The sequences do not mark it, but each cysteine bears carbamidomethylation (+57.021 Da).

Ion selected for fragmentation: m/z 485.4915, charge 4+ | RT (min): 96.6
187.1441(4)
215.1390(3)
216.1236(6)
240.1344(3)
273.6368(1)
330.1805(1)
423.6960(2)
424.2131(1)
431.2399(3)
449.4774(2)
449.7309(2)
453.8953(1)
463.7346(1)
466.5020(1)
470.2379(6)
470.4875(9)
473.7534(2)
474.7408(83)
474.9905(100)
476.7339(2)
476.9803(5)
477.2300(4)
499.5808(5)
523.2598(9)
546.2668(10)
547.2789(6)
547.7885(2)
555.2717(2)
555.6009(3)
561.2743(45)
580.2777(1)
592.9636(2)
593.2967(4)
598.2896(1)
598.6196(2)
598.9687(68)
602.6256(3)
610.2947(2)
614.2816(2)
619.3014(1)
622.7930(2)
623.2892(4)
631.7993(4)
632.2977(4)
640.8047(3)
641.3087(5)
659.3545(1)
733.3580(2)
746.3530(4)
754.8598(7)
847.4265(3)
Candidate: [Carbamyl]-TLNAHEHFVTSLDFHK (80%)
Measured neutral mass: 1937.937 Da
Peaks accounted for: 216.1236 -> y(3) 2+, 240.1344 -> b(2)-H2O, 273.6368 -> y(4) 2+, 330.1805 -> y(5) 2+, 423.6960 -> b(7) 2+, 431.2399 -> y(3), 449.4774 -> y(15) 4+, 449.7309 -> y(15) 4+ isotope, 453.8953 -> y(11) 3+, 473.7534 -> y(8) 2+, 499.5808 -> y(12) 3+, 523.2598 -> y(13) 3+, 546.2668 -> y(4), 561.2743 -> y(14) 3+, 580.2777 -> b(5), 598.2896 -> b(15) 3+, 598.6196 -> b(15) 3+ isotope, 598.9687 -> y(15) 3+, 631.7993 -> b(11)-H2O 2+, 632.2977 -> b(11)-H2O 2+ isotope, 640.8047 -> b(11) 2+, 659.3545 -> y(5), 746.3530 -> b(13)-NH3 2+, 754.8598 -> b(13) 2+, 847.4265 -> y(7)

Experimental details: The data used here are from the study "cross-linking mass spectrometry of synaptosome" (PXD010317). The material is from Mus musculus. Sample conditions: run type: fraction series; strain: C57BL/6; material: hippocampus; extract: synaptosome fraction; treatment: DSSO cross-linking; fraction: SCX fraction 18. Enzymatic digestion was performed using trypsin. Peptides were fragmented with CID and the spectra were recorded on LTQ Orbitrap Elite.